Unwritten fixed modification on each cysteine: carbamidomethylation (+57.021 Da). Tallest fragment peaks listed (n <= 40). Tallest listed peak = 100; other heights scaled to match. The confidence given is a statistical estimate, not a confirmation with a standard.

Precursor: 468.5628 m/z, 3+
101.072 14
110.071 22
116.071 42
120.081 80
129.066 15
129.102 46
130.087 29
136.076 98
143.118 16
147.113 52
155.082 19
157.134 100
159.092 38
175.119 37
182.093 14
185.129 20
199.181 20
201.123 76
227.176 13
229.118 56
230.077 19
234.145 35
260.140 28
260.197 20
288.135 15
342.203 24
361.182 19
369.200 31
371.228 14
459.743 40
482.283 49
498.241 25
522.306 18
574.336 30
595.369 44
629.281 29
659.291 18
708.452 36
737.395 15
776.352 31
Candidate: AITDNLFMHGER
Estimated confidence: 99%
Theoretical neutral mass: 1402.6663 Da
Explained intensity: 27%
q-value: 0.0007
From protein: Transcobalamin 1 (TCN1, A0A0B4UD87)
Observed mass: 1402.667 Da
Residues whose order the peaks leave open: A1-I2, T3-L6, G10-E11
Assignments:
110.07	immonium H
120.08	immonium F
157.13	a2
175.12	y1
185.13	b2
361.18	y3
498.24	y4
629.28	y5
776.35	y6

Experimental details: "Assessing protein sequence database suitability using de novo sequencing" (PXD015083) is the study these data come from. Experimental condition: organism: Leucoraja erinacea (little skate); material: ampullae of Lorenzini hydrogel; extract: tryptic digest, MCX solid phase extraction. The proteins had been digested by trypsin. Peptides were fragmented with HCD.